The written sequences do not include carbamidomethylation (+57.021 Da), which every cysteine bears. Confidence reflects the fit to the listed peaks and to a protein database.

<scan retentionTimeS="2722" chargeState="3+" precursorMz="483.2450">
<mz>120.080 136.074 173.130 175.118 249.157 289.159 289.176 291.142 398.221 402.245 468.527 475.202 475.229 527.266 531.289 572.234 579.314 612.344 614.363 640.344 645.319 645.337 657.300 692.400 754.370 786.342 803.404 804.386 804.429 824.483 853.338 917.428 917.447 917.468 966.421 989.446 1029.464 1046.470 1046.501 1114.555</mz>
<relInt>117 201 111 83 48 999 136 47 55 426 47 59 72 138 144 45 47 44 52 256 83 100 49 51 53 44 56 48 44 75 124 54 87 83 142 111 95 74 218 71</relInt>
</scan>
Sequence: FLHEIYNEIGGR, 99%
Modifications: none
Molecular formula: C66H98N18O19
Calculated mass: 1446.7256 Da
Backbone bonds with an ion: 8 of 11
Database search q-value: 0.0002
Observed mass: 1446.713 Da
Fragment ions:
120.080: immonium F
136.074: immonium Y
175.118: y1
289.159: y3
398.221: b3
402.245: y4
527.266: b4
531.289: y5
640.344: b5
645.337: y6
803.404: b6
917.447: b7
1029.464: b8-NH3
1046.501: b8

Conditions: The peptides come from proteins digested with trypsin. The peptides were measured on Orbitrap Fusion.